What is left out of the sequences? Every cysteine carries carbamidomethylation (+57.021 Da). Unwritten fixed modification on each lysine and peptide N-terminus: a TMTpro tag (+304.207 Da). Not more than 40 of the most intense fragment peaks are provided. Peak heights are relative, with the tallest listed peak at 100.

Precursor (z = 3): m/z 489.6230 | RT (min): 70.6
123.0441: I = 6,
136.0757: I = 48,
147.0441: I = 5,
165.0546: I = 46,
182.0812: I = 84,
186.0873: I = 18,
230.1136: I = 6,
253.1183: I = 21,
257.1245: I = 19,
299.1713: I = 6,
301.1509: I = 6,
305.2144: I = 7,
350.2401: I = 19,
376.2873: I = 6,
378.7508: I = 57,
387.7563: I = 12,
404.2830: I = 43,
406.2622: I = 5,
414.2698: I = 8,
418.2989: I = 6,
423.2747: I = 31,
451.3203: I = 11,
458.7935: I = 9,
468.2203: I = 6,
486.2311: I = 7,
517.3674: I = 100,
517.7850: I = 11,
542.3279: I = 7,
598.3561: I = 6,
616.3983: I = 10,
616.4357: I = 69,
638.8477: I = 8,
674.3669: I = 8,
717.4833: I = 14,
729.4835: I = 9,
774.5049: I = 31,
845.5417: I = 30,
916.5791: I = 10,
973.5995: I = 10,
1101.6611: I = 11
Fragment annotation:
- 182.08: y1 +Y
- 253.12: y2 +A
- 404.28: b1 +V
- 517.37: b2 +L
- 616.44: b3 +V
- 717.48: b4 +T
- 774.50: b5 +G
- 845.54: b6 +A
- 916.58: b7 +A
- 973.60: b8 +G
- 1101.66: b9 +Q
- 376.29: a1
- 186.09: internal-GQ
- 230.11: internal-TGA
- 257.12: internal-AGQ
- 299.17: internal-GQI
- 301.15: internal-TGAA
- 136.08: immonium Y
- 305.21: whole tag
Plausible peptides:
* VLVTGAAGQIAY 99%
Elemental formula: C61[13C]7H112N14[15N]2O19
Theoretical neutral mass: 1465.8465 Da
Precursor error: +0.4 ppm
Intensity explained: 65%
Source protein: Malate dehydrogenase, cytoplasmic (Mdh1, P14152)
Neutral mass: 1465.847 Da
Termini: one end was not made by the enzyme
Stretches of unproven order: none

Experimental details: Taxon: Mus musculus. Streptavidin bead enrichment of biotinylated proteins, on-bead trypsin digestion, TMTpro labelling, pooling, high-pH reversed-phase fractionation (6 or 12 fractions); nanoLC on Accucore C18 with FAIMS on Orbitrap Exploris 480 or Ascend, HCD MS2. Experimental condition: extract: streptavidin-enriched biotinylated proteins; fraction: fraction 7. The protein sample was treated with trypsin for digestion. MS2 fragmentation method: HCD.